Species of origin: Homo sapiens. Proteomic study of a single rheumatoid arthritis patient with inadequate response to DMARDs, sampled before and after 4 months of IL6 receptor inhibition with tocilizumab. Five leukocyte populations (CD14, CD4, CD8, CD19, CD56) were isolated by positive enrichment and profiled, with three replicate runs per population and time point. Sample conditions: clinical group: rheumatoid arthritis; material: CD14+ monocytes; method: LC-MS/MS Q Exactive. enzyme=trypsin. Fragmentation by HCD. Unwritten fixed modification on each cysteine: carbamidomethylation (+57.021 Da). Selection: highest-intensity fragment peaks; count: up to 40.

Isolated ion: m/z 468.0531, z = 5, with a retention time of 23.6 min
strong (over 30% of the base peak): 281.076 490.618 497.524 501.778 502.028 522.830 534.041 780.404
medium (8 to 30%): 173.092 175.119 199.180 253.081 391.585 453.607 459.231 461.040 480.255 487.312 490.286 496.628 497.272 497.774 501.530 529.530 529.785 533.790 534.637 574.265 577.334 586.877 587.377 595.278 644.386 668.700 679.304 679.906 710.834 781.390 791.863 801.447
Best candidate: NAEQYKDQADKASTRLKQLK selected as M+1
Conf.: 0.90
Close rivals: -
Theoretical neutral mass: 2334.2292 Da
Bonds covered: 7 of 19
Protein: Myosin-9 (MYH9, P35579)
Species: Homo sapiens
Fragment matches: 391.585 (y(10)+++), 453.607 (y(12)+++), 487.312 (y(8)++), 522.830 (y(9)++), 534.637 (y(14)+++), 577.334 (y(15)+++), 586.877 (y(10)++), 587.377 (y(10)++ M+1), 644.386 (y(11)++), 679.906 (y(12)++), 801.447 (y(14)++)